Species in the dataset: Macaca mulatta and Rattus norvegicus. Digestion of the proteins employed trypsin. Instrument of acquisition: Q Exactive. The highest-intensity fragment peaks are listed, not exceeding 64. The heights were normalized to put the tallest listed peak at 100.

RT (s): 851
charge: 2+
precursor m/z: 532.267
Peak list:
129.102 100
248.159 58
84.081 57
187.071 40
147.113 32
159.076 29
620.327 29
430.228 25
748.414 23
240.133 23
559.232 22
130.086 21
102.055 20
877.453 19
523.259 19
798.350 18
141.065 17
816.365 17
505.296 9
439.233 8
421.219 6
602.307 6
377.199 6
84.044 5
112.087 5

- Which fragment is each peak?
  129.102 is y1-H2O | 248.159 is y2 | 84.081 is immonium K-NH3 | 187.071 is b2 | 147.113 is y1 | 159.076 is a2 | 620.327 is y5 | 430.228 is y7-H2O^2 | 748.414 is y6 | 559.232 is b5 | 130.086 is y1-NH3 | 102.055 is immonium E | 877.453 is y7 | 523.259 is p-H2O^2 | 798.350 is b7-H2O | 816.365 is b7 | 505.296 is y4 | 439.233 is y7^2 | 602.307 is y5-H2O | 377.199 is y3 | 84.044 is immonium E-H2O

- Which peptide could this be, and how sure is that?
  * GEEKDKETK 99%